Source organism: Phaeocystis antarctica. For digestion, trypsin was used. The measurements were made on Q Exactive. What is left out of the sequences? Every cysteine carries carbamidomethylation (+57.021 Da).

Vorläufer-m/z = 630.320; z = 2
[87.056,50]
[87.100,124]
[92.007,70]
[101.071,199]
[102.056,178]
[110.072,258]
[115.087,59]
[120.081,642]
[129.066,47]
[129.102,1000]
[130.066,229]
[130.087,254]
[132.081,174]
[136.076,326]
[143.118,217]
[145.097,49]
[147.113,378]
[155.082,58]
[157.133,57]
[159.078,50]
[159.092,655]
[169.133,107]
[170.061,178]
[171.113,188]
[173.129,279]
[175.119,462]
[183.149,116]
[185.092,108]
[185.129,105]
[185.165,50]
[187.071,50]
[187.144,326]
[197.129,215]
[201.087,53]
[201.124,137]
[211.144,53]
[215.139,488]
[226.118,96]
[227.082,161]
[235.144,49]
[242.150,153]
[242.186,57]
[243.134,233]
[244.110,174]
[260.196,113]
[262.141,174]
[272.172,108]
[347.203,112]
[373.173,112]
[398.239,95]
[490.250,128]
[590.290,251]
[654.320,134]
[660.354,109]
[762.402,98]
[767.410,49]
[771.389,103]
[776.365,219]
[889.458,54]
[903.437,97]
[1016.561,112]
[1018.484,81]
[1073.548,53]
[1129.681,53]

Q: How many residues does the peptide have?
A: 11 residues long.

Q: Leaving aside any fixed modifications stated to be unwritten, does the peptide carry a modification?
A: No, none to report.

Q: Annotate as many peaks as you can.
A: 147.113 y1+; 262.141 y2+; 490.250 y4+; 660.354 y6+; 903.437 y8+; 1073.548 y10+; 244.110 b2+; 129.102 y1-H2O+; 130.087 y1-NH3+; 373.173 y3-H2O+; 771.389 y7-NH3+; 398.239 QGLV internal; 101.071 Q immonium; 102.056 E immonium; 159.092 W immonium

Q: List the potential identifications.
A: WGLDQGLVEDK
Certainty: 99%
Competing matches: nothing close

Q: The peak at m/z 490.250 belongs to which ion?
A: m/z 490.250 is due to y4+, that is, the last 4 residues (VEDK), charge 1+.

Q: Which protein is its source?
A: Thioredoxin domain-containing protein (PANT1444_LOCUS19807, A0A7S0NEU8), residues 110 to 120.